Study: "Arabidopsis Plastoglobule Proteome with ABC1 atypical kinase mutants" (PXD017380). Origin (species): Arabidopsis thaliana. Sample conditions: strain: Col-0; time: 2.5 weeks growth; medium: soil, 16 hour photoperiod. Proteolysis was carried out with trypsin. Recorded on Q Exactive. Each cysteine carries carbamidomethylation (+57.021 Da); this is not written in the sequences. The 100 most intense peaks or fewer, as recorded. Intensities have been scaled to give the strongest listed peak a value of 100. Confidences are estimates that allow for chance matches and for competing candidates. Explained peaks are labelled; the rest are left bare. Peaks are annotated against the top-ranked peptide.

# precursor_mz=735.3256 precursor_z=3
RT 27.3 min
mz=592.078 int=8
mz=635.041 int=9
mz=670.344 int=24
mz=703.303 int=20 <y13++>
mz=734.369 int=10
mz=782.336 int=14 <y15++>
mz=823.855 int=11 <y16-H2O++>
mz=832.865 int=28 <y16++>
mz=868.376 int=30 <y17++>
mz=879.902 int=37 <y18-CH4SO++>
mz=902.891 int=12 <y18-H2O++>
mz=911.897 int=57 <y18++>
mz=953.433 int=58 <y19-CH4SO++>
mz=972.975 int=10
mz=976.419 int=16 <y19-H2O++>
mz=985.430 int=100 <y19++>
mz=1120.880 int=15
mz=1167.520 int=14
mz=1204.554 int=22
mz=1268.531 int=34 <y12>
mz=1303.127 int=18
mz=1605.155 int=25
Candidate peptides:
1) AYFSATSAHTCTGDGNAM[Oxidation]VAR 0.90
Modified residues: oxidation on M18 | Chemical formula: C90H138N28O33S2 | Calculated monoisotopic mass: 2202.9423 Da | Mass error: +5.8 ppm | Matched intensity: 73% | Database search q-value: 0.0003